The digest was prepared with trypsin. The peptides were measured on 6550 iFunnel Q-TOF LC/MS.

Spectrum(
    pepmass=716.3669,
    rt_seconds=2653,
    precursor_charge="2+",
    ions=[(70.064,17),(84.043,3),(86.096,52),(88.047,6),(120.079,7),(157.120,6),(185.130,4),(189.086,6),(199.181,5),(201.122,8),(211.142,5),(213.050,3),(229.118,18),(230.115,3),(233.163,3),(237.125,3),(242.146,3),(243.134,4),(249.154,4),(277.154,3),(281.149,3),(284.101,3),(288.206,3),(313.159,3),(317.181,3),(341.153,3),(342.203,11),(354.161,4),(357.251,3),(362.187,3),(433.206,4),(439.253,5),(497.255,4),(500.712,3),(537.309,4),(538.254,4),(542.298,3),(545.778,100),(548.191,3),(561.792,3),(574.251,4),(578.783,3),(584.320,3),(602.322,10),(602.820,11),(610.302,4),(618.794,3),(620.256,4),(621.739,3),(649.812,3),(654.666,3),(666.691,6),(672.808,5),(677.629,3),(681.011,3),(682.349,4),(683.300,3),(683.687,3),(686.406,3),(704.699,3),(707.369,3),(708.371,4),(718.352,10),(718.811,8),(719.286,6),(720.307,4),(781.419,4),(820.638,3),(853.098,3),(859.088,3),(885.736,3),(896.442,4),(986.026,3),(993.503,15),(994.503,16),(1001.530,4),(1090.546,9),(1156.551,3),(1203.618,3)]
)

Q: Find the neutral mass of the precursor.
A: The neutral mass is 1430.719 Da, from (m/z − 1.00728) × 2.

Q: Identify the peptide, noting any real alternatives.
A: IDLPPDVSSSVFR (90%)

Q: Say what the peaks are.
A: imm(P) at 70.064, imm(L/I) at 86.096, imm(F) at 120.079, a2 at 201.122, internal LP at 211.142, b2 at 229.118, b3 at 342.203, b4 at 439.253, y9++ at 497.255, y10++ at 545.778, y11++ at 602.322, y11++ isotope at 602.820, y6 at 682.349, parent-H2O++ at 707.369, y7 at 781.419, y8 at 896.442, y9 at 993.503, y9 isotope at 994.503, y10 at 1090.546, y11 at 1203.618

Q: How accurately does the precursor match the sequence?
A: Using the theoretical m/z of 716.3775, one obtains an error of -14.9 ppm.